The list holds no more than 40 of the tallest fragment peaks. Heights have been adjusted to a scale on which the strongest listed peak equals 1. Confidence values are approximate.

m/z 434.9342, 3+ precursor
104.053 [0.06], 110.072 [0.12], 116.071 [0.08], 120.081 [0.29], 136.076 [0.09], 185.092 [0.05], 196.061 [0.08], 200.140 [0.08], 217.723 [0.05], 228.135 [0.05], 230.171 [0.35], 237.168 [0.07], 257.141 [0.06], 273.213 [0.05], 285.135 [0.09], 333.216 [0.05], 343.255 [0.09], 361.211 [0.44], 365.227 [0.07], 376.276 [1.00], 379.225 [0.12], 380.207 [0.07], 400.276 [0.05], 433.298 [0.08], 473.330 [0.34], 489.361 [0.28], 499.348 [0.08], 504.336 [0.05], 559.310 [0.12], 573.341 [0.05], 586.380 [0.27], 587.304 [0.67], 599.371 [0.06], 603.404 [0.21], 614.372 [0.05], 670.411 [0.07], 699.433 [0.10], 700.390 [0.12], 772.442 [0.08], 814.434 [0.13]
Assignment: (tmt)-MPEINIK(tmt)
Confidence: 0.99
PTMs: a TMT 6/10/11-plex tag on the N-terminus and a TMT 6/10/11-plex tag on K7 | Formula: C53[13C]8H105N11[15N]2O15S | Explained intensity: 61% | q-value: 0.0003 | From protein: AHNAK nucleoprotein (Ahnak, A0ABK0LFP9) | Residues: 4639-4645 | Order not fixed by the main ion series: P2-E3
Annotation:
- 104.053: immonium M
- 200.140: internal IN-CO
- 228.135: internal IN
- 230.171: tag ion
- 333.216: a1
- 361.211: b1
- 376.276: y1
- 489.361: y2
- 559.310: a3
- 586.380: y3-NH3
- 587.304: b3
- 603.404: y3
- 700.390: b4
- 814.434: b5

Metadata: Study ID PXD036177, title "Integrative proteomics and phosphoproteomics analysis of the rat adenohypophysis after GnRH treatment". Source organism: Rattus norvegicus. Sample details: material: adenohypophysis; multiplexed conditions: negative control and GnRH (gonadorelin) treated. The proteins were cleaved with trypsin. Instrument: Q Exactive HF; fragmentation: HCD.